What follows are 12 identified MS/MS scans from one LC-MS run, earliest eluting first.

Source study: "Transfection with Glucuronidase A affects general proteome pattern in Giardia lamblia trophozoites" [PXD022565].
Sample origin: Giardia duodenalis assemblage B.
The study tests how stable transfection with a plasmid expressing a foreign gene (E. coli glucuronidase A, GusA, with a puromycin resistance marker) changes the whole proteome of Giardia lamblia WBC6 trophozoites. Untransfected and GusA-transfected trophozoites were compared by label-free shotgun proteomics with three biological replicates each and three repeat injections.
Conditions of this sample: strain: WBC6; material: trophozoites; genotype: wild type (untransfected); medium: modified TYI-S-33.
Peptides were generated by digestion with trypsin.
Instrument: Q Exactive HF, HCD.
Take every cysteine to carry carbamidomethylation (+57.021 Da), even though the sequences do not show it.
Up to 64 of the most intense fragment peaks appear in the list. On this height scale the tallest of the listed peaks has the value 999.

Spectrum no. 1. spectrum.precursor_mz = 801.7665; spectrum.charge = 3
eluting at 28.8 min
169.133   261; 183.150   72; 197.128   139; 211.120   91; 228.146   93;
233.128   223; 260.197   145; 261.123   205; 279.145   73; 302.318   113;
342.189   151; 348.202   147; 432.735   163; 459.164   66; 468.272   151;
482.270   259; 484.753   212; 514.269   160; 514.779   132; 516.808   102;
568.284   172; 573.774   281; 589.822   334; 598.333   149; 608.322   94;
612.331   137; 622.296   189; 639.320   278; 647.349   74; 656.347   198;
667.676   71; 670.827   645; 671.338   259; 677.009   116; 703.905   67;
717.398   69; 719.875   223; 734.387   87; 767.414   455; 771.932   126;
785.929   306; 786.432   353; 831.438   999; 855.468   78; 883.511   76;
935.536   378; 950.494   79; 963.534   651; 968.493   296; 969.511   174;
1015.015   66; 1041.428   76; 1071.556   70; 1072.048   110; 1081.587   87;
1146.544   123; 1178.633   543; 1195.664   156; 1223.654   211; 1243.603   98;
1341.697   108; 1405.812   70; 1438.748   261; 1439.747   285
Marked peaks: y2 +IK 260.197, y5 +NCI 647.349, y6 +S 734.387, y7 +P 831.438, y8 +H 968.493, y8 2+ 484.753, y9 +I 1081.587, y10 +P 1178.633, y10 2+ 589.822, y11 +Y 1341.697, y12 +P 1438.748, y12 2+ 719.875, b2 +AR 228.146, b3 +N 342.189, b5 +PE 568.284, b6 +A 639.320, b7 +K 767.414, b8 2+ +P 432.735, b9 +V 963.534, b9 2+ 482.270, b11 +PY 1223.654, b11 2+ 612.331, b13 2+ +PI 717.398, b14 2+ +H 785.929, b18 2+ 1015.015, b19 2+ +I 1071.556, y8-H2O 950.494, b2-NH3 211.120, b6-NH3 622.296, a9 935.536, a11 1195.664, internal PV-CO 169.133, internal PV 197.128, internal PY-CO 233.128, internal PY 261.123, internal PIH 348.202, internal PSNC 459.164, internal PYPIH 608.322, b14 2+ 13C 786.432, y12 13C 1439.747
Putative peptide: ARNPEAKPVPYPIHPSNCIIK picked at isotope +2
Chance of being right: 0.99
PTMs: only the fixed ones; Chemical formula: C108H173N31O29S; Calculated mass: 2400.2736 Da; Protein: LSU ribosomal protein L24P/L26 (QR46_0972, A0A132NY48); Species: Giardia duodenalis

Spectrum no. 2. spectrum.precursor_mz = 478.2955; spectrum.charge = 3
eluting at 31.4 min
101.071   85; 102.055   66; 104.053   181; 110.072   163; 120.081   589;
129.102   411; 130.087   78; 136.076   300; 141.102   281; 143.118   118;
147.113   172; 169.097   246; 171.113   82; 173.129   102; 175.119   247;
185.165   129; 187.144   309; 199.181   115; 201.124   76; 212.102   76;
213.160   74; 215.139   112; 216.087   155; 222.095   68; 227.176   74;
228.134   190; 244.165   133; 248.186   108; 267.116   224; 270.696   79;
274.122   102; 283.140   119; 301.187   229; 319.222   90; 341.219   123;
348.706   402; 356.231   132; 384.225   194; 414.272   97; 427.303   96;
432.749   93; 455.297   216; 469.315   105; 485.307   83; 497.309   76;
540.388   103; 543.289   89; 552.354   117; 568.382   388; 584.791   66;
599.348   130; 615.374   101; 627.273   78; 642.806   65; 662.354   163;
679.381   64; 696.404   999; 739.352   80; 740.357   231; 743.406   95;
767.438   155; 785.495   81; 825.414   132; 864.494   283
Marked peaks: y1 +K 147.113, y2 +P 244.165, y3 +G 301.187, y4 +L 414.272, y5 +A 485.307, y6 +N 599.348, y7 +P 696.404, y7 2+ 348.706, y8 +A 767.438, y8 2+ 384.225, y9 +P 864.494, y9 2+ 432.749, b5 455.297, b6 +I 568.382, y1-H2O 129.102, y1-NH3 130.087, y7-NH3 679.381, a5 427.303, a6 540.388, internal GGI 228.134, internal APN 283.140, internal GGII 341.219, internal KGGI 356.231
Putative peptide: VKGGIIPAPNALGPK picked at isotope +1
Chance of being right: 0.99
PTMs: none; Chemical formula: C66H114N18O17; Calculated mass: 1430.8609 Da; Protein: LSU ribosomal protein L11P/L12 (QR46_4108, A0A132NP96); Species: Giardia duodenalis

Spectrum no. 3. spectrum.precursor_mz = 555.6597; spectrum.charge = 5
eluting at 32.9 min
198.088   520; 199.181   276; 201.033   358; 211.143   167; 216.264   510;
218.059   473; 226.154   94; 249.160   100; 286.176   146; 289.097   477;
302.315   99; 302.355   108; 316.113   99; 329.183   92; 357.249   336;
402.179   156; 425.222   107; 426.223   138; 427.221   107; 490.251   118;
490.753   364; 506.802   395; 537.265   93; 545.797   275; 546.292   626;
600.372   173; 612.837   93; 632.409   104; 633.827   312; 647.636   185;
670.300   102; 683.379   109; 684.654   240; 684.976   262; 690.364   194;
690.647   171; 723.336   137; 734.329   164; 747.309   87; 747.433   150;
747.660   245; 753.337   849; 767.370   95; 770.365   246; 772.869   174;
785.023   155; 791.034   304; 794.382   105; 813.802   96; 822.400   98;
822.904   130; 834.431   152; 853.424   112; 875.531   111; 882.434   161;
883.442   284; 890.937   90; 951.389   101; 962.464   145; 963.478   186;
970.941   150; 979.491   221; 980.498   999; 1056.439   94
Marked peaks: y3 +PIK 357.249, y5 +FK 632.409, y6 +D 747.433, y7 +K 875.531, y8 2+ +H 506.802, y10 2+ +PD 612.837, y12 2+ +CC 772.869, y13 2+ +V 822.400, y14 2+ +H 890.937, y15 2+ +C 970.941, y15 3+ 647.636, y16 3+ +E 690.647, y17 3+ +M 734.329, y18 3+ +G 753.337, y19 3+ +L 791.034, b2 +GC 218.059, b3 +A 289.097, b4 +L 402.179, y14-NH3 2+ 882.434, y13 2+ 13C 822.904
Putative peptide: GCALLGMECHVCCPDHKDFKPIK picked at isotope +2
Chance of being right: 0.99
PTMs: only the fixed ones; Chemical formula: C117H186N34O34S5; Calculated mass: 2771.2474 Da; Protein: ornithine carbamoyltransferase (QR46_4600, A0A132NMX2); Species: Giardia duodenalis

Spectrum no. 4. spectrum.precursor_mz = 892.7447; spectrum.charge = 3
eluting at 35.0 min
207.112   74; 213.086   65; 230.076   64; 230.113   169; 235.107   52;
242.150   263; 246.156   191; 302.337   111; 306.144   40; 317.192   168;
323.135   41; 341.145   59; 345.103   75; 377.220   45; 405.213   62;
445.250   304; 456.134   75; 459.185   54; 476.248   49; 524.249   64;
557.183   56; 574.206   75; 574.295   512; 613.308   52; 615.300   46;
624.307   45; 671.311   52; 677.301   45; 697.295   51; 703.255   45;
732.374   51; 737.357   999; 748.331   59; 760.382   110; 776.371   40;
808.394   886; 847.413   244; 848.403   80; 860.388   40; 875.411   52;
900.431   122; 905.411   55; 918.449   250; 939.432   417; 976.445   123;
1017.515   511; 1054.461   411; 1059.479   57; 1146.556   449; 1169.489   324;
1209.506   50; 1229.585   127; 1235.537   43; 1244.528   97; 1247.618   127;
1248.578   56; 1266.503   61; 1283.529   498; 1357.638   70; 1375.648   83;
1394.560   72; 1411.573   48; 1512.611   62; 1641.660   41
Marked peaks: y2 +AR 246.156, y3 +A 317.192, y4 +Q 445.250, y5 +E 574.295, y6 +Y 737.357, y7 +A 808.394, b3 +AVA 242.150, b4 +Y 405.213, b5 +A 476.248, b7 +FH 760.382, b8 +S 847.413, b9 +A 918.449, b10 +V 1017.515, b11 +E 1146.556, b12 +T 1247.618, b12 2+ 624.307, b13 +Q 1375.648, b16 2+ +NDD 860.388, b9-H2O 900.431, b12-H2O 1229.585, b12-H2O 2+ 615.300, b13-H2O 1357.638, a4 377.220, internal AY-CO 207.112, internal ND 230.076, internal TQ 230.113, internal AY 235.107, internal AYA 306.144, internal NDD 345.103, internal TQND 459.185
Putative peptide: AVAYAFHSAVETQNDDM[Oxidation]AYEQAAR picked at isotope +2
Chance of being right: 0.85
Alternatives: something unlisted (0.15)
PTMs: oxidation on M17; Chemical formula: C114H168N32O41S; Calculated mass: 2673.1765 Da

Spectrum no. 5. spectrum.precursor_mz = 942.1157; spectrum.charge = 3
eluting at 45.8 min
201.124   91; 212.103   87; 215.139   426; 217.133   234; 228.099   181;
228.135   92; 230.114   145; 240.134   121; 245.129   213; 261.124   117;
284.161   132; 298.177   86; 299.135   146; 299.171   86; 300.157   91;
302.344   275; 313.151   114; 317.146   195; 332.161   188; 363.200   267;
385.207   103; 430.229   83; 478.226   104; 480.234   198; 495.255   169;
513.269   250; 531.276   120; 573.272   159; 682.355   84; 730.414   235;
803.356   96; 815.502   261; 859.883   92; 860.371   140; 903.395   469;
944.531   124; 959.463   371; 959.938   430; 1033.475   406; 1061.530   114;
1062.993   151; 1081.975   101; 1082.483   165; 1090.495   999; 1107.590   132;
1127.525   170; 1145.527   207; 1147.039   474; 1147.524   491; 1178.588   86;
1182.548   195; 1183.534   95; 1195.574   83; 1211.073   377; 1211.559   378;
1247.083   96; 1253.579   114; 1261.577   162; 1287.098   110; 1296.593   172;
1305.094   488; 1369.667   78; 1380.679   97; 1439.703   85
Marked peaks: y3 +TSR 363.200, y4 +D 478.226, y8 959.463, y8 2+ 480.234, y10 +AD 1145.527, y10 2+ 573.272, y15 2+ 859.883, y16 2+ +S 903.395, y17 2+ +L 959.938, y18 2+ +F 1033.475, y19 2+ +N 1090.495, y20 2+ +I 1147.039, y21 2+ +A 1182.548, y22 2+ +G 1211.073, y23 2+ +T 1261.577, y24 2+ +S 1305.094, b2 +TL 215.139, b6 531.276, y2-NH3 245.129, y10-H2O 1127.525, y19-NH3 2+ 1081.975, y24-NH3 2+ 1296.593, b3-H2O 284.161, b4-H2O 385.207, b6-H2O 513.269, internal LS 201.124, internal NP 212.103, internal IN 228.135, internal TGA 230.114, internal AIN 299.171, internal STGA 317.146, y19-NH3 2+ 13C 1082.483
Putative peptide: TLSTGAINFLSNVNMDADNPNRDTSR picked at isotope +1
Chance of being right: 0.99
PTMs: none; Chemical formula: C115H187N37O44S; Calculated mass: 2822.3253 Da

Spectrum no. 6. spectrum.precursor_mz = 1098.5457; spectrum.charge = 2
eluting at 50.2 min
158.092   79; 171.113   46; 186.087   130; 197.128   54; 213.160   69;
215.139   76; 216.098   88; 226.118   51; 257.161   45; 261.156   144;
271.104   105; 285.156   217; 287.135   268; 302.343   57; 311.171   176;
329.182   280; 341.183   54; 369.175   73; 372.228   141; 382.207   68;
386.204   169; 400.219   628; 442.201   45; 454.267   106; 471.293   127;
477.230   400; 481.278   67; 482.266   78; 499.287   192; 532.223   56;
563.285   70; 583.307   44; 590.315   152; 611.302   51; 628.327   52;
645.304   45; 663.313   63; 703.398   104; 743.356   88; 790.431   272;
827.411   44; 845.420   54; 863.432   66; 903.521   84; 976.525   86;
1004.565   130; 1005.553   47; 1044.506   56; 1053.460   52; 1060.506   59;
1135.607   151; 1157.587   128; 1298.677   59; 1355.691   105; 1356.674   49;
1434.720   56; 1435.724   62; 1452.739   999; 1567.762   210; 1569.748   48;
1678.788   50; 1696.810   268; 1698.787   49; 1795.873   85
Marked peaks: y2 +NK 261.156, y4 +SE 477.230, y5 +I 590.315, y6 +L 703.398, y7 +S 790.431, y8 +L 903.521, y9 +T 1004.565, y10 +M 1135.607, y11 +Y 1298.677, y12 +G 1355.691, y13 +P 1452.739, y14 +D 1567.762, y15 +E 1696.810, y16 +V 1795.873, b2 +LT 215.139, b3 +N 329.182, b4 +A 400.219, b5 +V 499.287, b6 +E 628.327, b7 +D 743.356, y13-H2O 1434.720, y13-NH3 1435.724, y15-H2O 1678.788, b2-H2O 197.128, b3-H2O 311.171, b4-H2O 382.207, b5-H2O 481.278, b5-NH3 482.266, b6-NH3 611.302, a5 471.293, internal NA-CO 158.092, internal AV 171.113, internal NA 186.087, internal TN 216.098, internal NAV 285.156, internal TNA 287.135, internal TNAV 386.204, internal PGYMTL 663.313
Putative peptide: LTNAVEDPGYMTLSLISENK picked at isotope +1
Chance of being right: 0.99
PTMs: none; Chemical formula: C95H155N23O34S; Calculated mass: 2194.0828 Da; Protein: Gamma giardin (QR46_3560, A0A132NQX6); Species: Giardia duodenalis

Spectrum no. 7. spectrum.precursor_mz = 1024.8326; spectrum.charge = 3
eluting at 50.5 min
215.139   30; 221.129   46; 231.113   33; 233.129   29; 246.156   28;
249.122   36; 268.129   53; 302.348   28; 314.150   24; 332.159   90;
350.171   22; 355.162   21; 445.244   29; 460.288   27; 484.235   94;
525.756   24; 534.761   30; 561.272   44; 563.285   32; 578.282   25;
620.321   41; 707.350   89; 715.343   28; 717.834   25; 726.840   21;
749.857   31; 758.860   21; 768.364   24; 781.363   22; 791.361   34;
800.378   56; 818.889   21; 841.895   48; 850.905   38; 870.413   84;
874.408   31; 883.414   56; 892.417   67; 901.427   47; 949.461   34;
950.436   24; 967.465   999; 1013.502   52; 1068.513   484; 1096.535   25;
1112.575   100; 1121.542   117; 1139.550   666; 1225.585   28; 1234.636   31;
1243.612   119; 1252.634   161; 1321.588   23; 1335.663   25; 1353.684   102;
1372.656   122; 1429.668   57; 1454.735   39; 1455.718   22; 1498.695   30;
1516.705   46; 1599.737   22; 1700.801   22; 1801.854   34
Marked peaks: y2 +AR 246.156, y4 +TL 460.288, y5 +C 620.321, y6 +S 707.350, y7 +Y 870.413, y8 +P 967.465, y8 2+ 484.235, y9 +T 1068.513, y9 2+ 534.761, y10 +A 1139.550, y11 +I 1252.634, y12 +T 1353.684, y13 +T 1454.735, b2 +FT 249.122, b3 +T 350.171, b5 +ID 578.282, b9 1013.502, b10 +V 1112.575, b11 +M 1243.612, b12 +E 1372.656, b13 +G 1429.668, b13 2+ 715.343, b14 +S 1516.705, b14 2+ 758.860, y8-H2O 949.461, y8-NH3 950.436, y9-H2O 2+ 525.756, y10-H2O 1121.542, y10-H2O 2+ 561.272, y12-H2O 1335.663, b2-H2O 231.113, b3-H2O 332.159, b4-H2O 445.244, b14-H2O 1498.695, b14-H2O 2+ 749.857, b15-H2O 1599.737, b15-H2O 2+ 800.378, b16-H2O 1700.801, b16-H2O 2+ 850.905, b17-H2O 1801.854, b17-H2O 2+ 901.427, a2 221.129, internal TI 215.139
Putative peptide: FTTIDALNHVMEGSTTTIATPYSCTLAR picked at isotope +1
Chance of being right: 0.99
PTMs: only the fixed ones; Chemical formula: C132H211N35O45S2; Calculated mass: 3070.4740 Da

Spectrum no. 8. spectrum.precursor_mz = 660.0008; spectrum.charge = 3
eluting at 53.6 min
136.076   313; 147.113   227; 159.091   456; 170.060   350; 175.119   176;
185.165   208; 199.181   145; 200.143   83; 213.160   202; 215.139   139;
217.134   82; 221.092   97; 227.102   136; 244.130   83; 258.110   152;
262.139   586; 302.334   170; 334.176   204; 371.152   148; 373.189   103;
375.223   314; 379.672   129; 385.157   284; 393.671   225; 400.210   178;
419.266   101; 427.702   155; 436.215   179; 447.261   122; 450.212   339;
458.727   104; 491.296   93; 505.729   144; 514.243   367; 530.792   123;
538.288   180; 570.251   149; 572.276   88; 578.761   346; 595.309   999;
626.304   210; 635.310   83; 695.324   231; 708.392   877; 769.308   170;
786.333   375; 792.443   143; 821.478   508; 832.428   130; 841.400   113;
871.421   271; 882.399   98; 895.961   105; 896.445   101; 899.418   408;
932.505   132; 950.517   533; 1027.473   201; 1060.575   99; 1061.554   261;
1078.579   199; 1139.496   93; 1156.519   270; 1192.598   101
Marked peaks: y1 +K 147.113, y2 +D 262.139, y3 +I 375.223, y4 +Y 538.288, y5 +G 595.309, y6 +L 708.392, y7 +L 821.478, y8 +E 950.517, y9 +Q 1078.579, y15 2+ 895.961, b3 +WGR 400.210, b5 +PE 626.304, b6 +C 786.333, b6 2+ 393.671, b7 +L 899.418, b7 2+ 450.212, b8 +Q 1027.473, b8 2+ 514.243, b9 +E 1156.519, b9 2+ 578.761, b10 2+ +L 635.310, y2-H2O 244.130, y8-H2O 932.505, y9-H2O 1060.575, y9-NH3 1061.554, y9-H2O 2+ 530.792, b6-NH3 769.308, b6-NH3 2+ 385.157, b7-NH3 882.399, b8-NH3 2+ 505.729, b9-NH3 1139.496, b9-NH3 2+ 570.251, a7 871.421, internal GY 221.092, internal PE 227.102, internal QE 258.110, internal LGY 334.176, internal LLGY 447.261, imm(Y) 136.076, imm(W) 159.091
Putative peptide: WGRPECLQELLGYIDK picked at isotope +1
Chance of being right: 0.99
PTMs: only the fixed ones; Chemical formula: C89H137N23O26S; Calculated mass: 1975.9826 Da

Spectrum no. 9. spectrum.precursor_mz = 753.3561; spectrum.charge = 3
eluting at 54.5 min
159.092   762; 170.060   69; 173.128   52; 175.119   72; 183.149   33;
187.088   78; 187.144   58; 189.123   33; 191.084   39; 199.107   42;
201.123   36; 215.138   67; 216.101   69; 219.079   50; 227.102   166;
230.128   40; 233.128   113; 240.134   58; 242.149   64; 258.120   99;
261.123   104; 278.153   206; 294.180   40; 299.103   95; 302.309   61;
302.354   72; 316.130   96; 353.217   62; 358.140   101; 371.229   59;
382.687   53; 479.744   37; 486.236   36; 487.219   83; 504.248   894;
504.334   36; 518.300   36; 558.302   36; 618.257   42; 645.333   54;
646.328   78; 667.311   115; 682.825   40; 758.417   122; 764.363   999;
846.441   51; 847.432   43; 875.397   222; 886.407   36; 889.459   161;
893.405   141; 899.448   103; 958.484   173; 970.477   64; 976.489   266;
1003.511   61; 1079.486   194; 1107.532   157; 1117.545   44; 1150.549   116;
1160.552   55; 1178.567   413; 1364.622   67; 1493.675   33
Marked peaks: y2 +MK 278.153, y4 +PE 504.248, y5 +Y 667.311, y6 +P 764.363, y6 2+ 382.687, y7 +E 893.405, y8 +W 1079.486, b5 558.302, b6 +S 645.333, b7 +L 758.417, b8 +M 889.459, b9 +S 976.489, b10 +M 1107.532, b11 +A 1178.567, b12 2+ +W 682.825, b13 +E 1493.675, y2-NH3 261.123, y4-H2O 486.236, y4-NH3 487.219, y7-H2O 875.397, b9-H2O 958.484, b9-H2O 2+ 479.744, b11-H2O 1160.552, internal SL-CO 173.128, internal MS-CO 191.084, internal EP-CO 199.107, internal SL 201.123, internal MS 219.079, internal EP 227.102, internal WE 316.130, internal PEM 358.140, internal PYPEM 618.257, imm(W) 159.092
Putative peptide: KGPFQSLMSMAWEPYPEMK picked at isotope +1
Chance of being right: 0.99
PTMs: none; Chemical formula: C103H153N23O28S3; Calculated mass: 2256.0418 Da

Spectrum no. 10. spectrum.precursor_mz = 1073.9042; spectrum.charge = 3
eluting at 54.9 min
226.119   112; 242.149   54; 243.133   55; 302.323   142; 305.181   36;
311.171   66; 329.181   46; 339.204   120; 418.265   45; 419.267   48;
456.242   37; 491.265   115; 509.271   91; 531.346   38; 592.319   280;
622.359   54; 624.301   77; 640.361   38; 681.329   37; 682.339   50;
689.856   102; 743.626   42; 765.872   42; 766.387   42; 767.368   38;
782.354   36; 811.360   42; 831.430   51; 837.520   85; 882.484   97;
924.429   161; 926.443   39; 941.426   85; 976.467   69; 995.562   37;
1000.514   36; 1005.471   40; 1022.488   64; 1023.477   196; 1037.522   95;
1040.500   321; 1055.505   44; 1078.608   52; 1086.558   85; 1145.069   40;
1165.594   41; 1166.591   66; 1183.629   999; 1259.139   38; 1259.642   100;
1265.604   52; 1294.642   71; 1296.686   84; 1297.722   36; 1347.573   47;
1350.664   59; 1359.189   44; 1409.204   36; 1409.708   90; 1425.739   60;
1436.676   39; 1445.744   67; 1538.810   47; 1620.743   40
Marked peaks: y10 1086.558, y11 +P 1183.629, y11 2+ 592.319, y12 +I 1296.686, y13 +E 1425.739, y14 +I 1538.810, b2 +QI 242.149, b4 +VD 456.242, b9 941.426, b10 +V 1040.500, b12 +PQ 1265.604, y11-H2O 1165.594, y11-NH3 1166.591, b6-NH3 624.301, b7-NH3 681.329, b10-H2O 1022.488, b10-NH3 1023.477, internal PQ 226.119, internal IE 243.133, internal QLS-H2O 311.171, internal QLS 329.181, internal PQLSTI 640.361
Putative peptide: QIVDNAGNEVPQLSTIIEIPPSATNNEIIK picked at isotope +2
Chance of being right: 0.90
PTMs: none; Chemical formula: C140H233N37O49; Calculated mass: 3216.6878 Da

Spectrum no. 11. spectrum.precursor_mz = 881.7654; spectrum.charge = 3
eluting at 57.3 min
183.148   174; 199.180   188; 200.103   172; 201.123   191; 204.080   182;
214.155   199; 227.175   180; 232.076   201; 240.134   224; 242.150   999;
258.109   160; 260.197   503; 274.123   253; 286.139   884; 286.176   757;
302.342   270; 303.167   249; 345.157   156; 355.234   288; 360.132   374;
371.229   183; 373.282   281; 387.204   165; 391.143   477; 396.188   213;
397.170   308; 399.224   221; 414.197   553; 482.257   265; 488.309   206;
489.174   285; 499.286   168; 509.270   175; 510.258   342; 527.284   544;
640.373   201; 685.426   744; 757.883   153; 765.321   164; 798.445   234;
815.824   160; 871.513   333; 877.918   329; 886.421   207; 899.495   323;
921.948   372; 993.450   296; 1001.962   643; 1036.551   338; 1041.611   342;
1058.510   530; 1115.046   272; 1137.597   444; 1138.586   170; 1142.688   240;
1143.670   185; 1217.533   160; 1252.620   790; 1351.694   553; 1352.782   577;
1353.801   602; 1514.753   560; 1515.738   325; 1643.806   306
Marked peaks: y2 +LK 260.197, y3 +I 373.282, y4 +D 488.309, y6 +FY 798.445, y7 +T 899.495, y8 +H 1036.551, y9 +T 1137.597, y10 +D 1252.620, y11 +V 1351.694, y12 +Y 1514.753, y12 2+ 757.883, y13 +E 1643.806, y14 2+ +Q 886.421, y15 2+ +A 921.948, y16 2+ +C 1001.962, y17 2+ +L 1058.510, y18 2+ +L 1115.046, b3 +GDI 286.139, b4 +Q 414.197, b5 +L 527.284, b6 +L 640.373, y14-NH3 2+ 877.918, y16-NH3 2+ 993.450, b4-H2O 396.188, b4-NH3 397.170, b5-H2O 509.270, b5-NH3 510.258, a5 499.286, internal LL-CO 199.180, internal AQ 200.103, internal CA-CO 204.080, internal IQ-CO 214.155, internal LL 227.175, internal CA 232.076, internal IQ 242.150, internal QE 258.109, internal LC 274.123, internal LCA 345.157, internal IQL 355.234, internal CAQ 360.132, internal LLC 387.204, internal CAQE 489.174
Putative peptide: GDIQLLCAQEYVDTHTFYDILK picked at isotope +1
Chance of being right: 0.99
PTMs: only the fixed ones; Chemical formula: C119H180N28O38S; Calculated mass: 2641.2734 Da

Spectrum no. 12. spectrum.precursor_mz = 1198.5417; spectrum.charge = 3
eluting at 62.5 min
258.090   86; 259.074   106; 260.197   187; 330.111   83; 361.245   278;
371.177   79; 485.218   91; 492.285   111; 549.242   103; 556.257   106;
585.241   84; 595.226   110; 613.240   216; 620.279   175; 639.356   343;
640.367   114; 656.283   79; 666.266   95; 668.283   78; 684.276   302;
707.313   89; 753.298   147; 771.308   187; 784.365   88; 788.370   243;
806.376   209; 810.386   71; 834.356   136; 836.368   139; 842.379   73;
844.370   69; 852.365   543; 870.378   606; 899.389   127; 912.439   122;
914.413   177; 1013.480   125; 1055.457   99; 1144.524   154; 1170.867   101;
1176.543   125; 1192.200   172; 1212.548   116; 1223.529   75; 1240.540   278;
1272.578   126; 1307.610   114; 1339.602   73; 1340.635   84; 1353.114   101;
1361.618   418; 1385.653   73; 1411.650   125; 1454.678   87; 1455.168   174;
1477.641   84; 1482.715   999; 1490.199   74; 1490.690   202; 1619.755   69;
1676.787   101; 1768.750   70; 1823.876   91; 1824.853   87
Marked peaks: y2 +IK 260.197, y3 +T 361.245, y4 +M 492.285, y5 +F 639.356, y7 +CD 914.413, y8 +V 1013.480, y9 +M 1144.524, y10 +Q 1272.578, y11 +L 1385.653, y12 +P 1482.715, y13 +H 1619.755, y13 2+ 810.386, y14 +G 1676.787, y15 +F 1823.876, y15 2+ 912.439, y20 2+ 1176.543, y23 2+ +PCI 1361.618, y25 2+ +SV 1454.678, y26 2+ +A 1490.199, b5 613.240, b6 +A 684.276, b7 +S 771.308, b8 +V 870.378, b11 +PCI 1240.540, b16 1768.750, b19 2+ +FGH 1055.457, b24 2+ 1339.602, y23-NH3 2+ 1353.114, b2-H2O 259.074, b3-H2O 330.111, b5-CH4SO 549.242, b5-H2O 595.226, b6-CH4SO 620.279, b6-H2O 666.266, b7-CH4SO 707.313, b7-H2O 753.298, b8-CH4SO 806.376, b8-H2O 852.365, b11-NH3 1223.529, a5 585.241, a6 656.283, a8 842.379, a11 1212.548, precursor-NH3 3+ 1192.200, internal PC 258.090, internal PCI 371.177, internal PCIN 485.218, internal PCINA 556.257, y25 2+ 13C 1455.168, y26 2+ 13C 1490.690
Putative peptide: EM[Oxidation]AQHASVPCINALDDFGHPLQMVCDFMTIK picked at isotope +2
Chance of being right: 0.99
PTMs: oxidation on M2; Chemical formula: C154H239N41O48S5; Calculated mass: 3590.6125 Da; Protein: ornithine carbamoyltransferase (QR46_4600, A0A132NMX2); Species: Giardia duodenalis